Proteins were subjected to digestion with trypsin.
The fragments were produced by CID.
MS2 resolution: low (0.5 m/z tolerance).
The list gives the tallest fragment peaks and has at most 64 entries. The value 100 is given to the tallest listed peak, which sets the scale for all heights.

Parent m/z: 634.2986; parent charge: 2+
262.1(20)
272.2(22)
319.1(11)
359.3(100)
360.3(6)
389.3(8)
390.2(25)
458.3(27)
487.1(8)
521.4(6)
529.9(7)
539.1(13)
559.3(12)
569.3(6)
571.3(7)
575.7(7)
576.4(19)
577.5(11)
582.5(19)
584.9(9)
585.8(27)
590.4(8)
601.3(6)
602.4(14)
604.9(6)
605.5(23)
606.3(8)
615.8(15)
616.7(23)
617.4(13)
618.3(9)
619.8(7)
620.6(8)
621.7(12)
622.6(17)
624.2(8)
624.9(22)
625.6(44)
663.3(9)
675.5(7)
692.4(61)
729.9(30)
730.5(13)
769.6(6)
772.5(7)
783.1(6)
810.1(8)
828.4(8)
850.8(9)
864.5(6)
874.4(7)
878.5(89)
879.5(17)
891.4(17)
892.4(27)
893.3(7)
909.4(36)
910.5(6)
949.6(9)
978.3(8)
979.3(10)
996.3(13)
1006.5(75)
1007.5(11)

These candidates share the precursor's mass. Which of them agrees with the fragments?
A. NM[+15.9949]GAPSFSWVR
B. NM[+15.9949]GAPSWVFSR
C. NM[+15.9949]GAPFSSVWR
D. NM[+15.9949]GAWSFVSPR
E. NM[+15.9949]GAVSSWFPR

Candidate D. Ion matches (b and y): 8 for A, 8 for B, 8 for C, 17 for D and 13 for E.

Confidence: very strong
Fragment ions: y2 (272.2); y3 (359.3); y4 (458.3); y5 (605.5); y6 (692.4); y7 (878.5); y8 (949.6); y9 (1006.5); b2 (262.1); b3 (319.1); b4 (390.2); b5 (576.4); b6 (663.3); b8 (909.4); y6-NH3 (675.5); b5-NH3 (559.3); b8-H2O (891.4); b8-NH3 (892.4); b9-H2O (978.3); parent-H2O^2+ (625.6); y3 M+1 (360.3); y7 M+1 (879.5); b8-NH3 M+1 (893.3); b8 M+1 (910.5); y9 M+1 (1007.5)